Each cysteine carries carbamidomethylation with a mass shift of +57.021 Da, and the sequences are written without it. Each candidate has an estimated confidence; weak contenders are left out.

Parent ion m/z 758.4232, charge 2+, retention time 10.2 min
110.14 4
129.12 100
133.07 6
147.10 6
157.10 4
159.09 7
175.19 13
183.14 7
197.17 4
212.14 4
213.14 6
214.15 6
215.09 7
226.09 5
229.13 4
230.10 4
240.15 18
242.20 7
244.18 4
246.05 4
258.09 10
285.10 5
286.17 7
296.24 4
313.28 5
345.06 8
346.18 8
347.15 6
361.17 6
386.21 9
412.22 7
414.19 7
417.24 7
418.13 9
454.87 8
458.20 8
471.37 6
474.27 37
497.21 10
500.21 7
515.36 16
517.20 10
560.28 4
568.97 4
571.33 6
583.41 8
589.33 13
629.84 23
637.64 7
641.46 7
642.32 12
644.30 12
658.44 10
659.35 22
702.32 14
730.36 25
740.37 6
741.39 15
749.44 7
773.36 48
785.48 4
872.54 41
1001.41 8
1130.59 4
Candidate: GSLKEEVALDLSVR
Posterior probability: 0.99
Alternative assignments: nothing close
Chemical formula: C65H114N18O23
Calculated mass: 1514.8304 Da
Precursor error: +0.9 ppm
Explained intensity: 45%
Bond coverage: 11 of 13
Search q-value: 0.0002
Precursor neutral mass: 1514.832 Da
Assigned peaks: 157.10 (y1-H2O); 175.19 (y1); 240.15 (b3-H2O); 258.09 (b3); 361.17 (y3); 386.21 (b4); 474.27 (y4); 497.21 (b5-H2O); 515.36 (b5); 571.33 (y5-H2O); 589.33 (y5); 629.84 (y11++); 644.30 (b6); 702.32 (y6); 730.36 (y13++); 749.44 (p-H2O++); 773.36 (y7); 872.54 (y8); 1001.41 (y9); 1130.59 (y10)

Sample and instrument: Proteins were cut into peptides with trypsin. Recorded on Orbitrap Fusion Lumos. Fragments were measured at unit resolution, so match them within 0.5 m/z.